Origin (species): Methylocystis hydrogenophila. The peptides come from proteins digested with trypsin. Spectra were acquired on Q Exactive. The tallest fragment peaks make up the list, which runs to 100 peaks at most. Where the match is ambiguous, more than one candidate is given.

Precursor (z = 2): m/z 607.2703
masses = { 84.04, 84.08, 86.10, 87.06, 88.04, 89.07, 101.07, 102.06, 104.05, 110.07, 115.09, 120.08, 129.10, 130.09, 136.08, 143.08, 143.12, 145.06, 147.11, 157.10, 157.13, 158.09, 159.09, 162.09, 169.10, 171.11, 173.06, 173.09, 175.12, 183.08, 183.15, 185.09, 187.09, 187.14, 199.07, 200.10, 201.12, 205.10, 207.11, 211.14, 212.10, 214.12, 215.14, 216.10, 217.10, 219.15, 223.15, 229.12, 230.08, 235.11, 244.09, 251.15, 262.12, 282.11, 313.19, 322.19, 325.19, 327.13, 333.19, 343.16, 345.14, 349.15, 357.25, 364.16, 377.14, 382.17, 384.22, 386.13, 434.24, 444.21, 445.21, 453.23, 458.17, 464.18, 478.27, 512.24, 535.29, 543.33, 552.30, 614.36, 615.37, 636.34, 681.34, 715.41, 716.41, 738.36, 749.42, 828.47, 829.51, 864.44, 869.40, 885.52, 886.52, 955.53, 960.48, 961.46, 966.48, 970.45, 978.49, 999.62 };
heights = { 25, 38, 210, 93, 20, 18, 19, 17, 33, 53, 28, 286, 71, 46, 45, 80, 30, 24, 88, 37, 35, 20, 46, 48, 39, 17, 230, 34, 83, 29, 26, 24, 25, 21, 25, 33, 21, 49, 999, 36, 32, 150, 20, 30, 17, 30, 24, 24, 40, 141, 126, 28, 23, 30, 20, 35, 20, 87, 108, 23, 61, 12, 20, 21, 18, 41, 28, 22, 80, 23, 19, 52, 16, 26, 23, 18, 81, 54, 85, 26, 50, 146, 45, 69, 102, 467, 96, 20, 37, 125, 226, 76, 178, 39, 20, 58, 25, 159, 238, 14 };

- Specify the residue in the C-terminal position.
  Arginine (R)

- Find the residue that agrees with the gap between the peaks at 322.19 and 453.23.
  Here the gap is 131.04, a match for methionine (M) with its residue mass of 131.04.

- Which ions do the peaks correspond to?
  - 175.12: y1
- 322.19: y2
- 453.23: y3
- 552.30: y4
- 681.34: y5
- 738.36: y6
- 869.40: y7
- 970.45: y8
- 173.06: b2
- 244.09: b3
- 345.14: b4
- 158.09: y1-17
- 512.24: y9-18^2+
- 327.13: b4-18
- 458.17: b5-18
- 88.04: a1
- 145.06: a2
- 216.10: a3
- 84.04: immonium E-18
- 102.06: immonium E
- 104.05: immonium M
- 120.08: immonium F

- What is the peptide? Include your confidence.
  DGATMGEVMFR (near certain, 99%)

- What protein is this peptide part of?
  3-methylmercaptopropionyl-CoA ligase (LMG27198_27730, A0A9W6GVN2, Methylocystis echinoides), residues 386 to 396; the same sequence is also encoded elsewhere (other genes: 2).

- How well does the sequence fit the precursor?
  By calculation the m/z is 607.2706, which means an error of -0.6 ppm.